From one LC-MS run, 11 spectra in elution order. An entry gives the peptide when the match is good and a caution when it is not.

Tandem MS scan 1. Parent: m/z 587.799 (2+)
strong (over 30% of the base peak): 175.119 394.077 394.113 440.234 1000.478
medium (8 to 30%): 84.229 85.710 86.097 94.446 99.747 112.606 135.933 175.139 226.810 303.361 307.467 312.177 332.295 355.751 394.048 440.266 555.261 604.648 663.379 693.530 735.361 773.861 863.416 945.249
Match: IEINKDQHR and a sodium ion in place of a proton (+21.982 Da), position not fixed by the fragments
P(correct): 0.90
Close rivals: none close
Protein: Putative heat shock protein 70 (Hsp70) (G4V910)
Assigned peaks:
175.12 → y1
1000.48 → b8
440.23 → y3
735.36 → b6
863.42 → b7
555.26 → y4
312.18 → y2
86.10 → imm(L/I)

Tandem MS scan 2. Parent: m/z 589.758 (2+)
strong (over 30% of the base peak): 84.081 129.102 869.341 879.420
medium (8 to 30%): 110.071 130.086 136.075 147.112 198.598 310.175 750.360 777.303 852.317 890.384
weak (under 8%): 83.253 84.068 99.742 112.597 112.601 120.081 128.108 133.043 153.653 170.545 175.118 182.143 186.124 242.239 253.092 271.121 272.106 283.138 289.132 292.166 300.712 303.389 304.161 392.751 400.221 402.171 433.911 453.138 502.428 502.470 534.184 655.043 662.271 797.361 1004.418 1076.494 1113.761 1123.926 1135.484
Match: C(cam)KIDGGTDYK, carrying a sodium ion in place of a proton (+21.982 Da) at an undetermined site
P(correct): 0.90
Close rivals: none close
Assigned peaks:
869.34 → b8
129.10 → y1-H2O
84.08 → imm(K-NH3)
310.18 → y2
147.11 → y1
890.38 → y8
777.30 → y7
130.09 → y1-NH3
136.08 → imm(Y)
852.32 → b8-NH3
662.27 → y6
289.13 → b2
133.04 → a1
272.11 → b2-NH3
292.17 → y2-H2O
271.12 → b2-H2O

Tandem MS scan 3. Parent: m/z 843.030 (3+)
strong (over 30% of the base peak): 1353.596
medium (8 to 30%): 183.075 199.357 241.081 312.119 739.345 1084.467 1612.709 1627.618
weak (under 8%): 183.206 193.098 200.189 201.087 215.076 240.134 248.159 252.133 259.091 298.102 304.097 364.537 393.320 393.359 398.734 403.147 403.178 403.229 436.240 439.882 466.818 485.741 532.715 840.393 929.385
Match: EAEEGTDNAEKPTADETSTN(deam)STTK
P(correct): 0.85
Close rivals: none close
PTMs: deamidation on N20 | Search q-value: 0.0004 | Stretches of unproven order: E1-A2, E3-K11, P12-A14, D15-E16, S18-N20, S21-T22, T23-K24
Assigned peaks:
1353.60 → y13
183.08 → b2-H2O
241.08 → int. EE-H2O
739.35 → y7
312.12 → b3-H2O
1084.47 → y10
403.15 → int. EGTD
840.39 → y8
259.09 → int. EE
436.24 → y4
929.39 → b18-H2O^2+
248.16 → y2
201.09 → b2

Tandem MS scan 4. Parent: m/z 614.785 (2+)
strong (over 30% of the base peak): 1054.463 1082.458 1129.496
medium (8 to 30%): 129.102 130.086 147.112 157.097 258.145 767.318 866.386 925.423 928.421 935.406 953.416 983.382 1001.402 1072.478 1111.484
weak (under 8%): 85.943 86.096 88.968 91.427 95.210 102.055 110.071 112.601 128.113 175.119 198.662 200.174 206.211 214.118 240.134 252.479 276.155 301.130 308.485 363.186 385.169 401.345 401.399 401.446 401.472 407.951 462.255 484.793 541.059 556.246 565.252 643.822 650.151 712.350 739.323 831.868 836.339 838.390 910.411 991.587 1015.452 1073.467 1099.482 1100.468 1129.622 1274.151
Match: VGGSSEVEVSEK + a sodium ion in place of a proton (+21.982 Da) (site open)
P(correct): 0.90
Close rivals: none close
Protein: Heat shock protein HSP60, putative (A0A3Q0KC41)
Assigned peaks:
1129.50 → y11
1082.46 → b11
1054.46 → y10-H2O
767.32 → b8
147.11 → y1
129.10 → a2
1111.48 → y11-H2O
1072.48 → y10
130.09 → y1-NH3
925.42 → a10
157.10 → b2
928.42 → y8
258.15 → y2-H2O
935.41 → b10-H2O
866.39 → b9
953.42 → b10
363.19 → y3
1015.45 → y9
739.32 → a8
838.39 → a9
712.35 → y6
565.25 → y11^2+
102.06 → imm(E)
214.12 → b3
556.25 → y11-H2O^2+
910.41 → y8-H2O
276.16 → y2
462.26 → y4

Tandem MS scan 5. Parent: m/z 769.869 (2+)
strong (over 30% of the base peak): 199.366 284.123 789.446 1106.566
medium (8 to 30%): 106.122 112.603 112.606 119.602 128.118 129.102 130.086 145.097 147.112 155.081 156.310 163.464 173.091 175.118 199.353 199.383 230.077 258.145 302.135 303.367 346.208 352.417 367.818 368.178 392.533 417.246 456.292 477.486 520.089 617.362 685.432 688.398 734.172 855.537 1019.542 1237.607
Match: ATEMSTQ(deam)TASLAAQK
P(correct): 0.95
Close rivals: none close
PTMs: deamidation on Q7 | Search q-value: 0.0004 | Stretches of unproven order: A1-T2, T6-Q7, S10-L11, A13-Q14
Assigned peaks:
284.12 → b3-H2O
1106.57 → y11
789.45 → y8
129.10 → y1-H2O
617.36 → y6
155.08 → b2-H2O
346.21 → y3
688.40 → y7
1237.61 → y12
302.14 → b3
1019.54 → y10
417.25 → y4
258.15 → y2-NH3
173.09 → b2
147.11 → y1
130.09 → y1-NH3
145.10 → a2

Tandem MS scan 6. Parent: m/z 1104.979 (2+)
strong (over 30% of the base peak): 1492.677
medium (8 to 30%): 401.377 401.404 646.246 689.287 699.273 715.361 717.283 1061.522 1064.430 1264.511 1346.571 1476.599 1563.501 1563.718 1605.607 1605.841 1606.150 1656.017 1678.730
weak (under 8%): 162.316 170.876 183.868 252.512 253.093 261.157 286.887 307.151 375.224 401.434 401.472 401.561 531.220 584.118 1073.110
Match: YTEHDAPIDEEATPNELDK, carrying a sodium ion in place of a proton (+21.982 Da) at an undetermined site
P(correct): 0.40
Close rivals: none close
Assigned peaks:
1492.68 → y13
1563.72 → y14
717.28 → b6
646.25 → b5
715.36 → y6
1678.73 → y15
699.27 → b6-H2O
1476.60 → b13-H2O
1064.43 → b9
689.29 → a6
253.09 → int. HD
531.22 → b4
375.22 → y3

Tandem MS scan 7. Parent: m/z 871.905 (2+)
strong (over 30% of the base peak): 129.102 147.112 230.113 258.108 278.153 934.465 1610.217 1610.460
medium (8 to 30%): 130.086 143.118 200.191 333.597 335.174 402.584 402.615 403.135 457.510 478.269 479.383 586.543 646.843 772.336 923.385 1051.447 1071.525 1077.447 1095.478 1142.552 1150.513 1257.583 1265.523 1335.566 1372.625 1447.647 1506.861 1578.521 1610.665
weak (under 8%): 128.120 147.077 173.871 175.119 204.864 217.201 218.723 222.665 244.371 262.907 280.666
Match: (cam)-AELDDAHNQVDSIMK
P(correct): 0.65
Close rivals: none close
Assigned peaks:
230.11 → a2
258.11 → b2
278.15 → y2
934.47 → y8
129.10 → y1-H2O
147.11 → y1
1265.52 → b11
1071.53 → y9
130.09 → y1-NH3
1372.63 → y12
1150.51 → b10
1257.58 → y11
1447.65 → b13-H2O
478.27 → y4
1142.55 → y10
1051.45 → b9
923.39 → b8

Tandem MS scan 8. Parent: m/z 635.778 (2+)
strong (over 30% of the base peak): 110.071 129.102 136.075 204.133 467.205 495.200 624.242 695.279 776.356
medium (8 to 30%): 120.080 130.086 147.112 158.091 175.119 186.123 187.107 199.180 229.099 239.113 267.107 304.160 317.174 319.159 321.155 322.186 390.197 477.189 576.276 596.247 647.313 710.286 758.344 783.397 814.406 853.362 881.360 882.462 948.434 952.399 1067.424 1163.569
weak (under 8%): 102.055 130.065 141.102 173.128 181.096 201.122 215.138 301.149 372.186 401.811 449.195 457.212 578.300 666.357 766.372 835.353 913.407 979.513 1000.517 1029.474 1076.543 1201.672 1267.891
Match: C(pyrocam)LTHEAWADGK
P(correct): 0.70
Close rivals: none close
Assigned peaks:
624.24 → b5
204.13 → y2
695.28 → b6
110.07 → imm(H)
129.10 → y1-H2O
776.36 → y7
495.20 → b4
467.21 → a4
390.20 → y4
1067.42 → b9
647.31 → y6
952.40 → b8
881.36 → b7
147.11 → y1
130.09 → y1-NH3
319.16 → y3
186.12 → y2-H2O
596.25 → a5
853.36 → a7
477.19 → b4-H2O
758.34 → y7-H2O
239.11 → int. TH
267.11 → int. HE
229.10 → a2
187.11 → y2-NH3
576.28 → y5
215.14 → int. LT
913.41 → y8
102.06 → imm(E)
457.21 → y8^2+
301.15 → y3-H2O
372.19 → y4-H2O

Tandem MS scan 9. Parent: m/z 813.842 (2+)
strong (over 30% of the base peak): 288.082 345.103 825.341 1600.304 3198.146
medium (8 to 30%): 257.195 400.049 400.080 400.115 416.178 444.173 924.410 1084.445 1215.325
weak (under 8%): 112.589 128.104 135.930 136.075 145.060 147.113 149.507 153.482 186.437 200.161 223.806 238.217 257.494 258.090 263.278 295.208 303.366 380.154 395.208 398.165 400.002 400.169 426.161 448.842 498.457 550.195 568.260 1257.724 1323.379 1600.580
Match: (cam)-DDGVVC(cam)VPC(cam)YEEK
P(correct): 0.65
Close rivals: DD(cam)GVVC(cam)VPC(cam)YEEK (confidence 0.05)
The site of the modification is ambiguous.
Assigned peaks, taking the likeliest candidate:
825.34 → y6
345.10 → b3
288.08 → b2
1084.45 → y8
416.18 → a4
924.41 → y7
444.17 → b4
258.09 → int. PC(cam)
550.20 → int. PC(cam)YE
145.06 → a1
426.16 → b4-H2O
568.26 → y4
147.11 → y1
136.08 → imm(Y)

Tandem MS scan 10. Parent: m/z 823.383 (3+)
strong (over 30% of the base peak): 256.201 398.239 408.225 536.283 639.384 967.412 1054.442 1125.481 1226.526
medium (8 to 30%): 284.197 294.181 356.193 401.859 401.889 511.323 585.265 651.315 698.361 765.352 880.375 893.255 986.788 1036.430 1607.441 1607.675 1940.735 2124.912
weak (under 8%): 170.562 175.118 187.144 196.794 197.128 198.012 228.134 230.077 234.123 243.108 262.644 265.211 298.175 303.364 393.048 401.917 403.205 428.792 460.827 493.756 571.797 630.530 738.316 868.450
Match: (cam)-IINLQNDC(cam)TLTASSDNDGANFK
P(correct): 0.75
Close rivals: none close
Assigned peaks:
256.20 → a2
1054.44 → y10
398.24 → b3
1226.53 → y12
967.41 → y9
536.28 → y5
1125.48 → y11
408.23 → y3
639.38 → b5
511.32 → b4
284.20 → b2
765.35 → y7
294.18 → y2
880.38 → y8
651.32 → y6
1036.43 → y10-H2O
356.19 → int. NLQ
868.45 → b7
228.13 → int. IN
230.08 → int. ND
243.11 → int. QN

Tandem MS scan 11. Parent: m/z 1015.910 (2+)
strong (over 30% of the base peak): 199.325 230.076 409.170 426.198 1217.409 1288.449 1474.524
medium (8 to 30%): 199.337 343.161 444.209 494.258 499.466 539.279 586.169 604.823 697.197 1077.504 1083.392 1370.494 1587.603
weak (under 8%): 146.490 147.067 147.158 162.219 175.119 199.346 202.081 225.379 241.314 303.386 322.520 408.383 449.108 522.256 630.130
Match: DNLTLWASDQTAEGDGNDS plus a sodium ion in place of a proton (+21.982 Da), site not determined
P(correct): 0.40
Close rivals: none close
Assigned peaks:
1474.52 → y14
1288.45 → y13
230.08 → b2
426.20 → b4-H2O
1217.41 → y12
343.16 → b3
1587.60 → y15
586.17 → y6
444.21 → b4
697.20 → y7-H2O
539.28 → b5-H2O
202.08 → a2

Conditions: The sample material stems from Schistosoma mansoni. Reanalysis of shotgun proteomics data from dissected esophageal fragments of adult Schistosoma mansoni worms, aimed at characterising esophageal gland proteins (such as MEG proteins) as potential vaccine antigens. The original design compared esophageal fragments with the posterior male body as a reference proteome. Experimental condition: material: esophageal fragment of adult worm; time: adult, 45 days after mouse infection. The proteins underwent trypsin digestion. Instrument of acquisition: Q Exactive HF.